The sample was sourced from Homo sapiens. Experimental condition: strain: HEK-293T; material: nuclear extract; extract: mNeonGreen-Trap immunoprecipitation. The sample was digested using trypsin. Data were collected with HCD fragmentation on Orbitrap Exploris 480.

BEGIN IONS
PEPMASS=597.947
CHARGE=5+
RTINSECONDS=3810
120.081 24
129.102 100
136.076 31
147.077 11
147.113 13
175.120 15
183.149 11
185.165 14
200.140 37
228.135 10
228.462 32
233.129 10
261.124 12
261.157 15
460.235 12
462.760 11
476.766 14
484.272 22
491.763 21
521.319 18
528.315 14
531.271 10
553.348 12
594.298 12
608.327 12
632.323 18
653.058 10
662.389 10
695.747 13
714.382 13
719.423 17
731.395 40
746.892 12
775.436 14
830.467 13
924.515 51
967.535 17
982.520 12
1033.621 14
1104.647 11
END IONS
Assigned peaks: 129.102 = y1-H2O; 147.077 = a2; 147.113 = y1; 228.135 = int(VAG); 261.157 = y2; 462.760 = y9++; 521.319 = int(PRPGL); 528.315 = y5; 632.323 = b6; 653.058 = y19+++; 662.389 = y13++; 695.747 = y21+++; 714.382 = y7; 719.423 = y22+++; 731.395 = b7; 775.436 = b16++; 830.467 = b8; 924.515 = y9
Top hit: SSSLKEVVAGAPRPGLLSLAKPLDAPAVNK (confidence 90%)
PTMs: none; Formula: C133H229N37O40; Calculated mass: 2984.7023 Da; Source protein: Protein Wiz (WIZ, O95785); Order not fixed by the main ion series: S1-E6, G10-A11, P12-L16, S18-K21, P22-L23, D24-A25, P26-V28